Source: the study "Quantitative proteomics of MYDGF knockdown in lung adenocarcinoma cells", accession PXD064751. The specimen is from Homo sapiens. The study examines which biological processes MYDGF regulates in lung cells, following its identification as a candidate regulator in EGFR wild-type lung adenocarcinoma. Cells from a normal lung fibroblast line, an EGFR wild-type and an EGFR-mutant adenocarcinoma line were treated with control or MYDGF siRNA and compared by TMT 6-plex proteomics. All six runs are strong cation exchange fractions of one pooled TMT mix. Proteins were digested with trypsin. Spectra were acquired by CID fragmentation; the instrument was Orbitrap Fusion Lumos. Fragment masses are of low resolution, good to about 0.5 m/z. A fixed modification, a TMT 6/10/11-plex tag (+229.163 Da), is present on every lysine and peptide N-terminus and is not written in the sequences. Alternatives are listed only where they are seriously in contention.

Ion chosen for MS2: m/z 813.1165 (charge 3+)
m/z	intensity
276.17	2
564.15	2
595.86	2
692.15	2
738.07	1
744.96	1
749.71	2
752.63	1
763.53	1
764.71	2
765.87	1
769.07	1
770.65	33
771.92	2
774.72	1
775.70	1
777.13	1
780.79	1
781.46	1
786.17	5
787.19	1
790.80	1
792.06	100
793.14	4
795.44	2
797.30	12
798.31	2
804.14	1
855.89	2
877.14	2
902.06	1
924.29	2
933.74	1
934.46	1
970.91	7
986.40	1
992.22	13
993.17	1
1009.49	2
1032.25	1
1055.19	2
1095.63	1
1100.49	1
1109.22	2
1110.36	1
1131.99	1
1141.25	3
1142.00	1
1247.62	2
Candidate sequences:
- VM(ox)ETQAQVDELKGIM(ox)VR | probable, 90%
Monoisotopic mass: 2436.3122 Da
Precursor error: +6.3 ppm
Intensity explained: 1%
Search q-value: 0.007
Protein match: Vesicle-associated membrane protein 7 (VAMP7, P51809)
Labelled peaks:
276.17	2	n/a
564.15	2	n/a
595.86	2	n/a
692.15	2	n/a
738.07	1	n/a
744.96	1	n/a
749.71	2	n/a
752.63	1	n/a
763.53	1	n/a
764.71	2	n/a
765.87	1	n/a
769.07	1	n/a
770.65	33	n/a
771.92	2	n/a
774.72	1	n/a
775.70	1	n/a
777.13	1	n/a
780.79	1	n/a
781.46	1	n/a
786.17	5	n/a
787.19	1	n/a
790.80	1	n/a
792.06	100	n/a
793.14	4	n/a
795.44	2	n/a
797.30	12	n/a
798.31	2	n/a
804.14	1	n/a
855.89	2	n/a
877.14	2	n/a
902.06	1	n/a
924.29	2	n/a
933.74	1	n/a
934.46	1	n/a
970.91	7	n/a
986.40	1	n/a
992.22	13	n/a
993.17	1	n/a
1009.49	2	n/a
1032.25	1	n/a
1055.19	2	y16^2+
1095.63	1	n/a
1100.49	1	n/a
1109.22	2	n/a
1110.36	1	n/a
1131.99	1	n/a
1141.25	3	n/a
1142.00	1	n/a
1247.62	2	n/a